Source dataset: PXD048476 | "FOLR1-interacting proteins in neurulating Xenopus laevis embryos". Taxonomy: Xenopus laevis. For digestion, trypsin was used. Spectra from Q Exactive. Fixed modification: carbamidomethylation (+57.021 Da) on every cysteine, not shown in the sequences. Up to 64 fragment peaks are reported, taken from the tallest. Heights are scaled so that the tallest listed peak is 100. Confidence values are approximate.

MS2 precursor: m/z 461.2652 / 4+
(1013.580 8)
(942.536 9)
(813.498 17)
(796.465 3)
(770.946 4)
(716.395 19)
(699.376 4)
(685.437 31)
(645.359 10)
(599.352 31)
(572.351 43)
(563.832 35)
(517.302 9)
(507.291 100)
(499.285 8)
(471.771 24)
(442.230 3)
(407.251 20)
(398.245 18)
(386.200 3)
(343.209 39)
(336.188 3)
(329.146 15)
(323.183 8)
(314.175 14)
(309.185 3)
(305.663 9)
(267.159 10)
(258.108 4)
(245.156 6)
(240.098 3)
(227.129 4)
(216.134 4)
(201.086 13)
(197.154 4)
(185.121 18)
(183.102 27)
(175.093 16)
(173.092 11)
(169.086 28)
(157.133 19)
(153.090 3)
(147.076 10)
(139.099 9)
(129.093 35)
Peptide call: SSKLTQALAEQLTKPAR (secure)
Formula: C79H140N24O26 | Precursor mass error: -2.9 ppm | Cleavages seen: 9 of 16 | Measured neutral mass: 1841.032 Da
Peak identities: [(507.291, "y9 2+"), (572.351, "y5"), (343.209, "y3"), (563.832, "y10 2+"), (599.352, "y11 2+"), (685.437, "y6"), (471.771, "y8 2+"), (407.251, "y7 2+"), (716.395, "b7"), (398.245, "b4-H2O"), (813.498, "y7"), (329.146, "internal AEQ"), (314.175, "b6-H2O 2+"), (201.086, "internal AE"), (173.092, "internal AE-CO"), (645.359, "b6"), (147.076, "a2"), (517.302, "b5"), (942.536, "y8"), (499.285, "b5-H2O"), (1013.580, "y9"), (323.183, "b6 2+"), (216.134, "internal SK"), (258.108, "internal EQ"), (699.376, "b7-NH3"), (796.465, "y7-NH3"), (240.098, "internal EQ-H2O"), (442.230, "internal LAEQ")]